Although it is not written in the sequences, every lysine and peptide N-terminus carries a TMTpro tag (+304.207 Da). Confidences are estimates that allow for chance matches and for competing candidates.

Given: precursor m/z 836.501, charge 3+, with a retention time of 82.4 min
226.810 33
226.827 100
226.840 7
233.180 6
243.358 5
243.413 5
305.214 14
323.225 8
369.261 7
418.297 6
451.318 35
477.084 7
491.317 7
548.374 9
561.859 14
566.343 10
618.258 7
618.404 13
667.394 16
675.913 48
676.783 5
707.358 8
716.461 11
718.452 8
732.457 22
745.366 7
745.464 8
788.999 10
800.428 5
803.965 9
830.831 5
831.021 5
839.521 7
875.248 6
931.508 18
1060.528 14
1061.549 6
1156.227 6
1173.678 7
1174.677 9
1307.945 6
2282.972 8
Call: KVSQALDILTYTN(+0.98)K, very high, 99%
Modified residues: deamidation on N13 | Calculated monoisotopic mass: 2506.4828 Da | Share of listed intensity explained: 40% | Cleavages seen: 10 of 13 | Measured neutral mass: 2506.481 Da
Matched peaks:
  451.318 y1 +K
  566.343 y2 +N(+0.98)
  667.394 y3 +T
  931.508 y5 +TY
  369.261 b1^2+ +K
  561.859 b5^2+
  618.404 b6^2+ +L
  675.913 b7^2+ +D
  732.457 b8^2+ +I
  788.999 b9^2+ +L
  839.521 b10^2+ +T
  830.831 prec-17^3+
  305.214 cleaved tag

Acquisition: Digestion: trypsin. The instrument in this experiment was Orbitrap Fusion Lumos.